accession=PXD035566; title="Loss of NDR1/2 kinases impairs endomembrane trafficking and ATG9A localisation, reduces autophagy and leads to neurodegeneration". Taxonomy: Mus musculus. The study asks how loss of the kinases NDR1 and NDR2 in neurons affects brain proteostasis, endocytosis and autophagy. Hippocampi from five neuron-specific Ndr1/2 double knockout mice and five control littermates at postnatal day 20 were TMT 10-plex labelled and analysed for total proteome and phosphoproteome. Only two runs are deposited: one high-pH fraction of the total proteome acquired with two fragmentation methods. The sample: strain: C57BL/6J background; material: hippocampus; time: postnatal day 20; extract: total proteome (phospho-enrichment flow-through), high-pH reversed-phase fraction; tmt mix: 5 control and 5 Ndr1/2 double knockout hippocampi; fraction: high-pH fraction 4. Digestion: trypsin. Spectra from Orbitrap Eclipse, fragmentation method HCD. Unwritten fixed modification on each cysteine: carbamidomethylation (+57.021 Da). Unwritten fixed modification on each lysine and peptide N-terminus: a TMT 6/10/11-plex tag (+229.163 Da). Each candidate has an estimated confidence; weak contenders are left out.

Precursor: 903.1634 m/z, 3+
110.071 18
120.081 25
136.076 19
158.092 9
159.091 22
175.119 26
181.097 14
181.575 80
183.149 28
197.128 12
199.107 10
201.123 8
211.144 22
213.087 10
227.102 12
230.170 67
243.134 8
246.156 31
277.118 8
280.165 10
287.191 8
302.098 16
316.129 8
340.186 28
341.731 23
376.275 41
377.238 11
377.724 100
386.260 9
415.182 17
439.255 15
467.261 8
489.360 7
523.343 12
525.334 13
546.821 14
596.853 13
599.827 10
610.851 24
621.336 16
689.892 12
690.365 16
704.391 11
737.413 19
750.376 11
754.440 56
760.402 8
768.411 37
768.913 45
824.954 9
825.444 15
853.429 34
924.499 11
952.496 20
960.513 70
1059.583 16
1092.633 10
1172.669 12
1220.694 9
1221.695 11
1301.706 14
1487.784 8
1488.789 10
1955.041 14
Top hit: GVRPDPLQQWELVPIEVFEAR
Est. probability: 99%
Alternative assignments: none
Modifications: only the fixed ones | Intensity explained: 65% | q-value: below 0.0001 | From protein: Myotubularin-related protein 5 (Sbf1, Q6ZPE2)
Assigned peaks: {"b5(2+)": 377.724, "y8": 960.513, "tag ion": 230.170, "b5": 754.440, "b11(2+) isotope": 768.913, "b11(2+)": 768.411, "y2": 246.156, "int. PIE": 340.186, "int. PL-28": 183.149, "y1": 175.119, "imm. F": 120.081, "b9(2+)": 610.851, "int. PL": 211.144, "imm. W": 159.091, "b5-17": 737.413, "y9": 1059.583, "y5": 621.336, "int. ELVP": 439.255, "y11": 1301.706, "b8(2+)": 546.821, "b3-17": 525.334, "int. VP": 197.128, "y10": 1172.669, "y6": 750.376, "b9 isotope": 1221.695, "b8": 1092.633, "y12 isotope": 1488.789, "int. PD": 213.087, "b9": 1220.694, "b12(2+)": 824.954, "b2": 386.260, "y1-17": 158.092, "y12": 1487.784, "int. EL": 243.134, "int. FE": 277.118, "int. WE": 316.129, "int. PLQQ": 467.261, "b1": 287.191}